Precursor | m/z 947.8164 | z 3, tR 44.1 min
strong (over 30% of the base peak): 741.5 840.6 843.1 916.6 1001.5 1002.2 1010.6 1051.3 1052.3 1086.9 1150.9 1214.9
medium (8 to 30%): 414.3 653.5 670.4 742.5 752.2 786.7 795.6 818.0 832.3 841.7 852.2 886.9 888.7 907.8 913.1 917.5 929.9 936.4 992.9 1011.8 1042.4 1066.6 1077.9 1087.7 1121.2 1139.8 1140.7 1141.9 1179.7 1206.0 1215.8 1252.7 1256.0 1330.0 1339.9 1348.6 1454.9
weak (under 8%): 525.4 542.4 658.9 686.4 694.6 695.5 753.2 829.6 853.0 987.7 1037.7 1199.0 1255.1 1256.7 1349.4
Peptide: SPFGGGVHTPELHADSLEGLVAQQPGIK (very high)
Modified residues: none
Calculated mass: 2840.4457 Da
Precursor mass error: -6.4 ppm
Intensity explained: 68%
Cleavages seen: 17 of 27
From protein: Pyruvate dehydrogenase E1 component subunit beta (pdhB, P21882)
Taxon: Bacillus subtilis
Labelled peaks:
- y4, 414.3
- y5-NH3, 525.4
- y5, 542.4
- y6-NH3, 653.5
- b13^2+, 658.9
- y6, 670.4
- b14^2+, 694.6
- y7, 741.5
- y7 M+1, 742.5
- b15^2+, 752.2
- b16^2+, 795.6
- y16^2+, 832.3
- y8, 840.6
- y8 M+1, 841.7
- b17^2+, 852.2
- y26^3+, 886.9
- y17^2+, 888.7
- b18^2+, 916.6
- b20^2+ or y19^2+, 1001.5
- y10, 1010.6
- y10 M+1, 1011.8
- b21^2+, 1051.3
- b11, 1066.6
- b22^2+, 1086.9
- y11, 1139.8
- y11 M+1, 1140.7
- b23^2+, 1150.9
- b12, 1179.7
- y23^2+, 1199.0
- b24^2+, 1214.9
- y12, 1252.7
- y25^2+, 1256.0
- y13, 1339.9
- b27^2+, 1348.6
- y14, 1454.9

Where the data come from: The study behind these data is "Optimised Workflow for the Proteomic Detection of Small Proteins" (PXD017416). Organism of origin: Bacillus subtilis subsp. subtilis str. 168. Digestion of the proteins employed trypsin. The peptide ions were fragmented by CID. Fragment tolerance: 0.5 m/z.